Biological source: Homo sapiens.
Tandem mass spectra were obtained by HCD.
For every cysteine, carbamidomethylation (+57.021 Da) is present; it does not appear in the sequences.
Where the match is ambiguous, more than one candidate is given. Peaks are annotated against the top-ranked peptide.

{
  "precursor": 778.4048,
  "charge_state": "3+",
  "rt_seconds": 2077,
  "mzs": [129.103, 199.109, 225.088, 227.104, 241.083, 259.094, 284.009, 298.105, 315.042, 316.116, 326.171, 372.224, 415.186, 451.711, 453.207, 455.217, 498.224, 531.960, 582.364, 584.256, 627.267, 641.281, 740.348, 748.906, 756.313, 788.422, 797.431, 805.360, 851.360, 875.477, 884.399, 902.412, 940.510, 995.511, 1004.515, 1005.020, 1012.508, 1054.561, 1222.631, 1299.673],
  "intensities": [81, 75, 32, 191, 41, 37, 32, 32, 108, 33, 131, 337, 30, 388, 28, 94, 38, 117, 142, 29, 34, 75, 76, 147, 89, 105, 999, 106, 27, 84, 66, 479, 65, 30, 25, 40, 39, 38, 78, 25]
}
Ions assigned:
y4	372.224
y6 +PI	582.364
y14++	748.906
y15++ +P	797.431
y17++ +GV	875.477
y19++ +EE	1004.515
b2 +PE	227.104
b3 +V	326.171
b4 +E	455.217
b5 +E	584.256
b6 +G	641.281
b7 +V	740.348
y1-H2O	129.103
y15-H2O++	788.422
y19-H2O++	995.511
a2	199.109
int(EE-H2O)	241.083
int(EE)	259.094
int(EEG-H2O)	298.105
int(EEG)	316.116
int(VEEG)	415.186
int(PPTSD)	498.224
int(PPTSDE)	627.267
y19++ isotope	1005.020
Best candidate: PEVEEGVPPTSDEEKKPIPGAK, 0.90
Precursor error: +5.5 ppm | Share of listed intensity explained: 63% | From protein: Small muscular protein (SMPX, Q9UHP9) | Position in protein: 40-61 | Taxon: Homo sapiens | Precursor neutral mass: 2332.193 Da | Order not shown by the fragments: P1-E2, P9-K16, P17-I18, P19-K22